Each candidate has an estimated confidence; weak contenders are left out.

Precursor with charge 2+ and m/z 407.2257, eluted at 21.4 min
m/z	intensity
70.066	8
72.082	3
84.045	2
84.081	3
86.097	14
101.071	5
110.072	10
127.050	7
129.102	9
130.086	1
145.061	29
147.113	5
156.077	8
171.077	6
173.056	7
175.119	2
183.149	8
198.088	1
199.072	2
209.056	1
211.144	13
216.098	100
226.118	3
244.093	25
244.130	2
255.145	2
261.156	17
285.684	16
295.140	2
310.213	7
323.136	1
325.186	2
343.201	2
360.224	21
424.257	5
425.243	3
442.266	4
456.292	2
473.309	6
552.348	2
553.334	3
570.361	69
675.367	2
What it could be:
#1 (+57.02)-DAPIVNK (75%)
#2 D(+57.02)APIVNK (15%)
Protein: Fibronectin (FN1, P02751) | Location: 1163-1169 | Taxon: Homo sapiens | Observed mass: 812.437 Da
What each peak is (best match):
70.066  Imm-P
72.082  Imm-V
84.081  Imm-K-NH3
86.097  Imm-L/I
129.102  y1-H2O+
130.086  y1-NH3+
145.061  a1+
147.113  y1+
173.056  b1+
183.149  internal PI-CO
211.144  internal PI
216.098  a2+
244.093  b2+
244.130  y2-NH3+
261.156  y2+
285.684  y5++
310.213  internal PIV
323.136  b3-H2O+
343.201  y3-NH3+
360.224  y3+
424.257  internal PIVN
473.309  y4+
553.334  y5-NH3+
570.361  y5+

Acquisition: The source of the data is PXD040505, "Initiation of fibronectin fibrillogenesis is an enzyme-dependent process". Material from Homo sapiens was analysed. Peptides were produced with trypsin as the protease. Method used for fragmentation: HCD.